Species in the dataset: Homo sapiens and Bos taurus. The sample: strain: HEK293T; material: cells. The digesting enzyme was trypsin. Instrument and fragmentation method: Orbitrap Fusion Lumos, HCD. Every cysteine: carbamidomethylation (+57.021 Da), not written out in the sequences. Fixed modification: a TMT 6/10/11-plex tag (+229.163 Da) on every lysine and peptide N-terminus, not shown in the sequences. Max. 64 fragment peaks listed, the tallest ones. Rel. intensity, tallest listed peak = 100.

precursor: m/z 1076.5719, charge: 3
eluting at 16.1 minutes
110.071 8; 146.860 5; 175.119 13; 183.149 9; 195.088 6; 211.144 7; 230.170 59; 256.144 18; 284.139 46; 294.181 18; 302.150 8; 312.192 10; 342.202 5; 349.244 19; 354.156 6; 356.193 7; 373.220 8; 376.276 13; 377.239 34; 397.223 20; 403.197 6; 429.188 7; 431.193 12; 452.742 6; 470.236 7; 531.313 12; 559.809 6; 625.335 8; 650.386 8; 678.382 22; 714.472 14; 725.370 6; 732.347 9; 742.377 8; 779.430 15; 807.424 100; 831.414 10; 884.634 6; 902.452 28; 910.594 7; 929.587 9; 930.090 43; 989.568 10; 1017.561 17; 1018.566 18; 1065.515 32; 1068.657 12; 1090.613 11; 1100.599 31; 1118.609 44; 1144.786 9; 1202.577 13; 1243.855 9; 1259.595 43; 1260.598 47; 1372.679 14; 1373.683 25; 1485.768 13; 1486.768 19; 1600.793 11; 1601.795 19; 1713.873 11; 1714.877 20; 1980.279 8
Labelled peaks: 175.119 y1 | 373.220 y3 | 732.347 y6 | 831.414 y7 | 902.452 y8 | 1065.515 y9 | 1202.577 y10 | 1259.595 y11 | 1372.679 y12 | 1485.768 y13 | 1600.793 y14 | 1713.873 y15 | 377.239 b1 | 531.313 b3 | 678.382 b4 | 807.424 b5 | 1017.561 b7 | 1118.609 b8 | 356.193 y3-NH3 | 470.236 y4-NH3 | 1100.599 b8-H2O | 349.244 a1 | 650.386 a4 | 779.430 a5 | 989.568 a7 | 1090.613 a8 | 183.149 internal-PL-CO | 195.088 internal-GH | 211.144 internal-PL | 256.144 internal-PW-CO | 284.139 internal-PW | 294.181 internal-PLT-H2O | 302.150 internal-PGF | 312.192 internal-PLT | 342.202 internal-ILD | 397.223 internal-PWI | 429.188 internal-GHYA | 431.193 internal-PGFE | 625.335 internal-PWILD | 110.071 immonium H | 230.170 intact tag | 1018.566 b7 M+1 | 1260.598 y11 M+1 | 1486.768 y13 M+1 | 1601.795 y14 M+1 | 1714.877 y15 M+1
Best candidate: FPGFEPLTPWILDLLGHYAVMNNPTR
Match probability: 0.99
PTMs: only the fixed ones
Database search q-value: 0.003
Neutral mass: 3226.694 Da
Order not fixed by the main ion series: P2-G3, P6-L7, P9-I11, M21-N23, P24-T25